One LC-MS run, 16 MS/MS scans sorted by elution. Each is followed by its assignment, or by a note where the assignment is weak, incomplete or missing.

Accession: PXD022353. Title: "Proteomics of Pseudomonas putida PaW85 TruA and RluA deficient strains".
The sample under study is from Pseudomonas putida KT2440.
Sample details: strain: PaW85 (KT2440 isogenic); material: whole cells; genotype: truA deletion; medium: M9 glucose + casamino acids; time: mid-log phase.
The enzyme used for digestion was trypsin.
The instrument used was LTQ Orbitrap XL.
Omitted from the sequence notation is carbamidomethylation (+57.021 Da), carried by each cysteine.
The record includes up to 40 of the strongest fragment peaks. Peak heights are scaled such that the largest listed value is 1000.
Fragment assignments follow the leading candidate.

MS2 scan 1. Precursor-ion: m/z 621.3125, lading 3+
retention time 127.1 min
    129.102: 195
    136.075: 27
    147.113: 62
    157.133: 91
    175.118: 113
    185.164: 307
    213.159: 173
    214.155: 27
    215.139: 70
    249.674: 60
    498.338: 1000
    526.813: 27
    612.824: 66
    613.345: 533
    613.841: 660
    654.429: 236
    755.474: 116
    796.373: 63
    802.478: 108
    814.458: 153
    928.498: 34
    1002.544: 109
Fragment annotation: 175.118 [y1] | 498.338 [y4] | 249.674 [y4++] | 654.429 [y6] | 814.458 [y7] | 928.498 [y8] | 213.159 [b2] | 185.164 [a2]
Interpretation: LVSNASCTTNCGVPLLR (prob. 0.90)
Theoretical neutral mass: 1860.9186 Da

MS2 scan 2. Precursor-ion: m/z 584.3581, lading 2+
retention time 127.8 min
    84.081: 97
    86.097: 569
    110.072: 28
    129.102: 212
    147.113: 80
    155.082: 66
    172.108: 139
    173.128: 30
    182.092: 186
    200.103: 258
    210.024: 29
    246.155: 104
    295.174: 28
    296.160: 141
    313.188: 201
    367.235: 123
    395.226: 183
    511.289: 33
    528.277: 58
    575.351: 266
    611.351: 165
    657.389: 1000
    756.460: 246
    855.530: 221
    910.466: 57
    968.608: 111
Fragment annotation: 147.113 [y1] | 657.389 [y7] | 756.460 [y8] | 855.530 [y9] | 968.608 [y10] | 200.103 [b2] | 313.188 [b3] | 129.102 [y1-H2O] | 182.092 [b2-H2O] | 295.174 [b3-H2O] | 296.160 [b3-NH3] | 395.226 [b4-NH3] | 172.108 [a2] | 575.351 [prec-H2O++] | 155.082 [int. PG] | 511.289 [int. PGSGLV] | 84.081 [imm K-NH3] | 86.097 [imm L/I]
Interpretation: QAIVVPGSGLVK (prob. 0.45); or QALVVPGSGLVK (prob. 0.45)
These differ only by I and L, which have the same mass.

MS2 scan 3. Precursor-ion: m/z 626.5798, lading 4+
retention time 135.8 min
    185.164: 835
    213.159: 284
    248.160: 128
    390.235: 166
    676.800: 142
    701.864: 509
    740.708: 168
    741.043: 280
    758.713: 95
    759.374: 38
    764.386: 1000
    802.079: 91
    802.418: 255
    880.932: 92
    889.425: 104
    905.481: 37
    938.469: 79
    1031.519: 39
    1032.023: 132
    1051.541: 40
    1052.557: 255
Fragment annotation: 248.160 [y2] | 390.235 [y4] | 701.864 [y14++] | 759.374 [y15++] | 880.932 [y17++] | 1031.519 [y20++] | 740.708 [y22+++] | 764.386 [y23+++] | 802.079 [y24+++] | 213.159 [b2] | 185.164 [a2] | 741.043 [y22+++ M+1] | 802.418 [y24+++ M+1]
Interpretation: VLASASTLDKDLRDGATGNIDAATK (prob. 0.90)
Theoretical neutral mass: 2502.2926 Da

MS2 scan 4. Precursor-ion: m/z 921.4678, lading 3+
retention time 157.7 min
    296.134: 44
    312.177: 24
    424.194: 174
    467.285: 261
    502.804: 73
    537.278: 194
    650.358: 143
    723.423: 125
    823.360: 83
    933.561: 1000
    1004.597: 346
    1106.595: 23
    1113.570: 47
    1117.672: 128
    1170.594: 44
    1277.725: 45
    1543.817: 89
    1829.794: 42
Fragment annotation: 312.177 [y2] | 723.423 [y6] | 933.561 [y8] | 467.285 [y8++] | 1004.597 [y9] | 502.804 [y9++] | 1117.672 [y10] | 1277.725 [y11] | 1113.570 [y20++] | 296.134 [b3] | 424.194 [b4] | 537.278 [b5] | 650.358 [b6] | 823.360 [b15++] | 1829.794 [b17]
Interpretation: ASHQIISNASCTTNCLAPIAQVLHR (prob. 0.90)
Theoretical neutral mass: 2761.3752 Da

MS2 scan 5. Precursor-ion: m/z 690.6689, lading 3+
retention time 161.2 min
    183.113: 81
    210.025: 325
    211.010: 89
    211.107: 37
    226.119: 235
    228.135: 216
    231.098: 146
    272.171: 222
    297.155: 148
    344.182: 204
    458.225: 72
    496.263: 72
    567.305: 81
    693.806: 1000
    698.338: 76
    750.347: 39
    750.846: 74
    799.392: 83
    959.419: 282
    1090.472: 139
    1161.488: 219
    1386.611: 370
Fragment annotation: 272.171 [y2] | 496.263 [y4] | 567.305 [y5] | 698.338 [y6] | 799.392 [y7] | 959.419 [y8] | 1090.472 [y9] | 1161.488 [y10] | 1386.611 [y12] | 693.806 [y12++] | 750.347 [y13++] | 228.135 [b2] | 458.225 [b4] | 211.107 [b2-NH3] | 226.119 [int. PQ] | 231.098 [int. TE] | 297.155 [int. PQA] | 344.182 [int. TEL]
Interpretation: LNTELLPQAMCTMASHPR (prob. 0.99)
Theoretical neutral mass: 2068.9856 Da

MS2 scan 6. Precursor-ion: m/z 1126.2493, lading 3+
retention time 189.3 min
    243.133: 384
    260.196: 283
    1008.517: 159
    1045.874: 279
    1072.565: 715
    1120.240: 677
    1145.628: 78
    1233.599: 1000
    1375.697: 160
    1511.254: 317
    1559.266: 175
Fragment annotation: 260.196 [y2] | 1233.599 [y11] | 1145.628 [y20++] | 1511.254 [y28++] | 243.133 [b2] | 1008.517 [b19++] | 1072.565 [b20++] | 1559.266 [b29++] | 1120.240 [prec-H2O+++]
Interpretation: ELISNASDAADKLRFEALAKPELFEGDADLK (prob. 0.60)

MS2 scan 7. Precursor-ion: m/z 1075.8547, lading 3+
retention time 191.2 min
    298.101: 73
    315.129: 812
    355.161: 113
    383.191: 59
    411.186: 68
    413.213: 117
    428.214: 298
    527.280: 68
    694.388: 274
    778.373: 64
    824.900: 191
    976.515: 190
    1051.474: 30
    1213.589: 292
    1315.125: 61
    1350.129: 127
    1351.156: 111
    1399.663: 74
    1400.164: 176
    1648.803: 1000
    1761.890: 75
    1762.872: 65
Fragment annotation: 413.213 [y3] | 694.388 [y6] | 976.515 [y9] | 1648.803 [y15] | 824.900 [y15++] | 1761.890 [y16] | 1213.589 [y21++] | 1350.129 [y24++] | 1399.663 [y25++] | 315.129 [b3] | 428.214 [b4] | 527.280 [b5] | 298.101 [b3-NH3] | 411.186 [b4-NH3] | 355.161 [int. PEQ] | 778.373 [int. PEQYFL] | 1400.164 [y25++ M+1]
Interpretation: ANEIVASDPEQYFLPGQFENPANPAIHEK (prob. 0.90)
Theoretical neutral mass: 3224.5415 Da

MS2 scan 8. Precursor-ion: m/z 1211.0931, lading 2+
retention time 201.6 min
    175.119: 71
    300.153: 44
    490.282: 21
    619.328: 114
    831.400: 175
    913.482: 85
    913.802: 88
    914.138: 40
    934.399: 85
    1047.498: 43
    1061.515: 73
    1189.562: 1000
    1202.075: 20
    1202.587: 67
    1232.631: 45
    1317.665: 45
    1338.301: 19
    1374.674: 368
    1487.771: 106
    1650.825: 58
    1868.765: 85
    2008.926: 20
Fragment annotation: 175.119 [y1] | 490.282 [y4] | 619.328 [y5] | 831.400 [y7] | 1189.562 [y10] | 1317.665 [y11] | 1374.674 [y12] | 1487.771 [y13] | 1650.825 [y14] | 2008.926 [y18] | 1061.515 [y19++] | 300.153 [b3] | 934.399 [b9] | 1047.498 [b10] | 1232.631 [b12] | 1202.075 [prec-H2O++] | 1202.587 [prec-NH3++]
Interpretation: GLELGADDYLGKPFNPDELMAR (prob. 0.99)
Theoretical neutral mass: 2420.1682 Da

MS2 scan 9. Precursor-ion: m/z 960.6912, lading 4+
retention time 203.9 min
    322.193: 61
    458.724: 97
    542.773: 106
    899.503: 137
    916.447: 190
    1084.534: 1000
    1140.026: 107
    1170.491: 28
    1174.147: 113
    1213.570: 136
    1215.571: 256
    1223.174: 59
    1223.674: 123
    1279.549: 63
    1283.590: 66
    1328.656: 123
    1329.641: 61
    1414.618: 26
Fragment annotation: 916.447 [y7] | 458.724 [y7++] | 1084.534 [y9] | 542.773 [y9++] | 1215.571 [y10] | 1328.656 [y11] | 1140.026 [y20++] | 1213.570 [y21++] | 1170.491 [b12] | 1283.590 [b13] | 1414.618 [b14]
Interpretation: SKPEDQGAGDQGLMFGYASNETEVLMPAPICFSHR (prob. 0.60)

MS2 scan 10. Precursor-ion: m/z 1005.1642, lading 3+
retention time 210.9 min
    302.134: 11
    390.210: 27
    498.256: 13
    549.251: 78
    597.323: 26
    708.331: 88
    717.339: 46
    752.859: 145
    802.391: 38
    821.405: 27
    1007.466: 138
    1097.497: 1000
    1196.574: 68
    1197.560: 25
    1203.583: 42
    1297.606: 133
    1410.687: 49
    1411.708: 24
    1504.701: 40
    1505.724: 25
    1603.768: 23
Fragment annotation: 390.210 [y3] | 1097.497 [y9] | 549.251 [y9++] | 1196.574 [y10] | 1297.606 [y11] | 1410.687 [y12] | 708.331 [b6] | 821.405 [b7] | 1007.466 [b9] | 1203.583 [b11] | 717.339 [b13++] | 1504.701 [b14] | 752.859 [b14++] | 1603.768 [b15] | 802.391 [b15++] | 302.134 [int. TAE] | 498.256 [int. PVTEA] | 597.323 [int. PVTEAV]
Interpretation: KTAEDYLGEPVTEAVITVPAYFNDSQR (prob. 0.90)
Theoretical neutral mass: 3012.4716 Da

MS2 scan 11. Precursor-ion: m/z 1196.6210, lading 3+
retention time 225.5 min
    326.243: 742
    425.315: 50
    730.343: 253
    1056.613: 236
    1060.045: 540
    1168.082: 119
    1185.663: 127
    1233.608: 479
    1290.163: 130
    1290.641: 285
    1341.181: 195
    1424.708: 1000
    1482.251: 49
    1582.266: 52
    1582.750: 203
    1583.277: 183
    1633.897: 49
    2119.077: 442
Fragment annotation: 1056.613 [y9] | 1185.663 [y10] | 1633.897 [y14] | 2119.077 [y19] | 1060.045 [y19++] | 1168.082 [y21++] | 1233.608 [y22++] | 1290.163 [y23++] | 1424.708 [y26++] | 1582.266 [y29++] | 326.243 [b3] | 425.315 [b4]
Interpretation: VILVNSNPATIMTDPAMADATYIEPIKWQSVAK (prob. 0.90)
Theoretical neutral mass: 3586.8415 Da

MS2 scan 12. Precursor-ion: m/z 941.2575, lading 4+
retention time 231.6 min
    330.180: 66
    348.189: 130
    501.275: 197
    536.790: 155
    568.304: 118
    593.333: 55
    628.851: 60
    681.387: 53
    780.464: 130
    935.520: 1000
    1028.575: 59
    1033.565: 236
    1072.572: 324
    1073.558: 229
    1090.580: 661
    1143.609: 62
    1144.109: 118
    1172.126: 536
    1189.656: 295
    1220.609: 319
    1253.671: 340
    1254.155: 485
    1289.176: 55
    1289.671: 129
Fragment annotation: 1033.565 [y10] | 1090.580 [y11] | 1189.656 [y12] | 935.520 [y18++] | 1028.575 [y20++] | 1143.609 [y22++] | 1172.126 [y23++] | 1253.671 [y24++] | 1289.176 [y25++] | 348.189 [b3] | 1072.572 [b12] | 1073.558 [y11-NH3] | 536.790 [y11-H2O++] | 330.180 [b3-H2O] | 568.304 [int. PQVDK] | 681.387 [int. PQVDKI] | 1144.109 [y22++ M+1] | 1289.671 [y25++ M+1]
Interpretation: VFTVGGAQAVAALAYGTESVPQVDKIVGPGNIYVATAK (prob. 0.90)
Theoretical neutral mass: 3761.0040 Da

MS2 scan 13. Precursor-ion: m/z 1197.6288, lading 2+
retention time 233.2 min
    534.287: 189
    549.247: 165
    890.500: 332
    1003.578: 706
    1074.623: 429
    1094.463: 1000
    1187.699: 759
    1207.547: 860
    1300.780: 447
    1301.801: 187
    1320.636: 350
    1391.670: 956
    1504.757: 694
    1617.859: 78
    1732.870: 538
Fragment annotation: 549.247 [y5] | 1094.463 [y10] | 1207.547 [y11] | 1320.636 [y12] | 1391.670 [y13] | 1504.757 [y14] | 1617.859 [y15] | 1732.870 [y16] | 534.287 [b4] | 890.500 [b7] | 1003.578 [b8] | 1074.623 [b9] | 1187.699 [b10] | 1300.780 [b11]
Interpretation: YKELKDIIAILGMDELSEADK (prob. 0.90)
Theoretical neutral mass: 2393.2400 Da

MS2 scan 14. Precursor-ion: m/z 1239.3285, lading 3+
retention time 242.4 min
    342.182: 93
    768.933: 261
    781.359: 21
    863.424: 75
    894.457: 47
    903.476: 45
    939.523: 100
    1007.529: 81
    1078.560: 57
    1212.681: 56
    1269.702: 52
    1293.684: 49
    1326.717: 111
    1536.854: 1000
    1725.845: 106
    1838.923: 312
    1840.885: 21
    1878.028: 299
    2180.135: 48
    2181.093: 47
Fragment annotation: 903.476 [y9] | 1212.681 [y12] | 1269.702 [y13] | 1326.717 [y14] | 1536.854 [y16] | 768.933 [y16++] | 1878.028 [y19] | 939.523 [y19++] | 781.359 [b6] | 894.457 [b7] | 1007.529 [b8] | 1078.560 [b9] | 1725.845 [b16] | 863.424 [b16++] | 1838.923 [b17] | 342.182 [int. LPM]
Interpretation: IQCEHLLLATGSSSVELPMLPLGGPVISSTEALAPK (prob. 0.90)
Theoretical neutral mass: 3714.9576 Da

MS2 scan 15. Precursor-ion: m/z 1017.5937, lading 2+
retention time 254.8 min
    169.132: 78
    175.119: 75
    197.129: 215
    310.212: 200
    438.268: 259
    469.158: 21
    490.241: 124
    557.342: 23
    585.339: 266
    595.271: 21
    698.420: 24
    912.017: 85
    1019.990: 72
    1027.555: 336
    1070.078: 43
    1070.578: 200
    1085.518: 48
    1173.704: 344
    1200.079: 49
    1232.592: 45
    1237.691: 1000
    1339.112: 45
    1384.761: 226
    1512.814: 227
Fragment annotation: 175.119 [y1] | 490.241 [y4] | 1027.555 [y9] | 1237.691 [y11] | 1384.761 [y12] | 1512.814 [y14] | 310.212 [b3] | 169.132 [int. VP-CO] | 197.129 [int. VP] | 438.268 [int. PVLGA] | 585.339 [int. PVLGAF]
Interpretation: LVPVLGAFPLPVEVIPM(+15.99)AR (prob. 0.90)
Theoretical neutral mass: 2033.1747 Da

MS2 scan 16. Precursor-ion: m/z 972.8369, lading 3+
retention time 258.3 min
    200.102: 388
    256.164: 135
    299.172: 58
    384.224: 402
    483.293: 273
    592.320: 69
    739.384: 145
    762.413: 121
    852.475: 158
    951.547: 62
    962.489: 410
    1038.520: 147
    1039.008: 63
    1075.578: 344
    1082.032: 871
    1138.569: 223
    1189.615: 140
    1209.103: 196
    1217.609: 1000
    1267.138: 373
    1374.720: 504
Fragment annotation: 762.413 [y7] | 962.489 [y9] | 1075.578 [y10] | 1374.720 [y13] | 1038.520 [y20++] | 1082.032 [y21++] | 1138.569 [y22++] | 1217.609 [y24++] | 1267.138 [y25++] | 256.164 [b3] | 384.224 [b4] | 483.293 [b5] | 1209.103 [y24-NH3++] | 200.102 [int. AQ] | 299.172 [int. AQV]
Interpretation: AIAQVGTISANSDNSIGEIIAEAMEKVGK (prob. 0.90)
Theoretical neutral mass: 2915.4910 Da